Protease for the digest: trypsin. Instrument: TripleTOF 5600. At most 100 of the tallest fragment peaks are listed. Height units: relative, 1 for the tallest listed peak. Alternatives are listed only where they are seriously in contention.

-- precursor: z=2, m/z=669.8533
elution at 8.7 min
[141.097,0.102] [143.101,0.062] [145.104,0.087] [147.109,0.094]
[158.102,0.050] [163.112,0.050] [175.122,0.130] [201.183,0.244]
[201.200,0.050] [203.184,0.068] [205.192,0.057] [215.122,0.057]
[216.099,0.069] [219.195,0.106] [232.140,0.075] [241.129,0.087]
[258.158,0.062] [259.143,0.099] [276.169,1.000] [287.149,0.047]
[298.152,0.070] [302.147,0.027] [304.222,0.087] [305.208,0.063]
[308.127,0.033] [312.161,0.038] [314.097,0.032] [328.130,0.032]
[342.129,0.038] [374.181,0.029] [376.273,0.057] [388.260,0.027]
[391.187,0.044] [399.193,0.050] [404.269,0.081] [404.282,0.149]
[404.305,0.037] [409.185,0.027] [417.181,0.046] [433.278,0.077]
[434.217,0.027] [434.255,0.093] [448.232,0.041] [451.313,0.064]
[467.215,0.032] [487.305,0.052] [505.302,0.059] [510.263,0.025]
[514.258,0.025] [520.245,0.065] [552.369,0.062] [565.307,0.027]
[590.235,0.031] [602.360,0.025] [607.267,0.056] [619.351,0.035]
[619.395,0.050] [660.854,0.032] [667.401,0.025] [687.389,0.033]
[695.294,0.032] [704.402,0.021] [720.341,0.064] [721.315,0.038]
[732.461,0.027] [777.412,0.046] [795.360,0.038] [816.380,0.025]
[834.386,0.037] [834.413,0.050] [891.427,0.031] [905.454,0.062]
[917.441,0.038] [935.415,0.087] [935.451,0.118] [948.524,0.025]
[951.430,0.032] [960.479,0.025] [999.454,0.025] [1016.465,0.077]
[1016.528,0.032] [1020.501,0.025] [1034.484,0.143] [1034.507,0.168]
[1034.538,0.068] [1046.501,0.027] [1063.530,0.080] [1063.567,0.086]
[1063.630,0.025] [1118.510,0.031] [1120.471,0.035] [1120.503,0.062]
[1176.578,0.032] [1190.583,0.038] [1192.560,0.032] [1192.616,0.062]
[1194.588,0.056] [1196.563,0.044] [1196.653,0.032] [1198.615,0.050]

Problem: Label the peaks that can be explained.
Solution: 175.122 is y1, 276.169 is y2, 391.187 is y3, 520.245 is y4, 607.267 is y5, 720.341 is y6, 834.386 is y7, 935.451 is y8, 404.282 is b1, 732.461 is b4, 948.524 is b6, 1063.567 is b7, 258.158 is y2-H2O, 259.143 is y2-NH3, 590.235 is y5-NH3, 816.380 is y7-H2O, 409.185 is y7-NH3^2, 917.441 is y8-H2O, 660.854 is p-H2O^2

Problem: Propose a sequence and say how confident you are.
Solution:
- [iTRAQ8plex]-VTNLSEDTR, probability 99%

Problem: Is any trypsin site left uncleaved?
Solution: No missed cleavages.

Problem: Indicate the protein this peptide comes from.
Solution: Eukaryotic translation initiation factor 3 subunit G (Eif3g, Q5RK09), residues 243 to 251.